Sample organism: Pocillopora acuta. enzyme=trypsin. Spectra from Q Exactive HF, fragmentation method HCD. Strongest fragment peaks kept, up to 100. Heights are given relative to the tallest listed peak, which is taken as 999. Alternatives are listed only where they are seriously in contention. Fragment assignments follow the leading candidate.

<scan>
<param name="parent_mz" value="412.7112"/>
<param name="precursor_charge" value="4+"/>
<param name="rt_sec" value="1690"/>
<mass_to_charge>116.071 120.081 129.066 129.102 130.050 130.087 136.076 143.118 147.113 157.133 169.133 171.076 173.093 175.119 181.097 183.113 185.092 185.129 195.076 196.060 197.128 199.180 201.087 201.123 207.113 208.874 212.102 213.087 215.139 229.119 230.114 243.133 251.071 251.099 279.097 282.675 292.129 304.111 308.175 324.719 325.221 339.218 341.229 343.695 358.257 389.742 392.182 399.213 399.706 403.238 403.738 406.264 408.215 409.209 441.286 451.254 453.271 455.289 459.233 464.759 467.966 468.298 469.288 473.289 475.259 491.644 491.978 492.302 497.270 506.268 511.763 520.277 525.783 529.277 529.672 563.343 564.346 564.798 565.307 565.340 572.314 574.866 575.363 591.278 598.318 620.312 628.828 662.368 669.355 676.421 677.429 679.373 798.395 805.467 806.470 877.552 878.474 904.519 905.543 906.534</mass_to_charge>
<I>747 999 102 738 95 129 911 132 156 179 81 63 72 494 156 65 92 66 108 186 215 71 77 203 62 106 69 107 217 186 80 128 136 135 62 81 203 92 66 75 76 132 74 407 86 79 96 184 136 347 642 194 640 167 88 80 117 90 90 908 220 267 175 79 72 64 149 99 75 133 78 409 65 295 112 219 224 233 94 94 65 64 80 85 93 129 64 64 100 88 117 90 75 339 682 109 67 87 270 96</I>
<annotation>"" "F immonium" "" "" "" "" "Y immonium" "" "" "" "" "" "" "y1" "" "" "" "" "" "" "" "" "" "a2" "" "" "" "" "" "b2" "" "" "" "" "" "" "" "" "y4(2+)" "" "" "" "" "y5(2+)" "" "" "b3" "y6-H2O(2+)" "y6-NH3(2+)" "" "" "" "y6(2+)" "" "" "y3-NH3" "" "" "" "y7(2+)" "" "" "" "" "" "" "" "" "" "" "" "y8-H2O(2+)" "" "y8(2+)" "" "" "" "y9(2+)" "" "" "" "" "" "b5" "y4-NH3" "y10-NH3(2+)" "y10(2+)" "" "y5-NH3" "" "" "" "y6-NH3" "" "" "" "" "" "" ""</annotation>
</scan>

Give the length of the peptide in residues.
Residues: 13.

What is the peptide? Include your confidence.
LDYQAEIEAFHRR (prob. 99%)

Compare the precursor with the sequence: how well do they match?
That is an error of -0.5 ppm, since the calculated m/z is 412.7114.

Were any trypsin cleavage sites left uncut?
1, on the C-terminal side of R12.

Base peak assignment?
Ion: F immonium. m/z: 120.081. Corresponds to the immonium ion of phenylalanine.

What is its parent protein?
ATP synthase subunit b (pdam_00018638, A0A3M6UD64, Pocillopora damicornis), residues 188 to 200.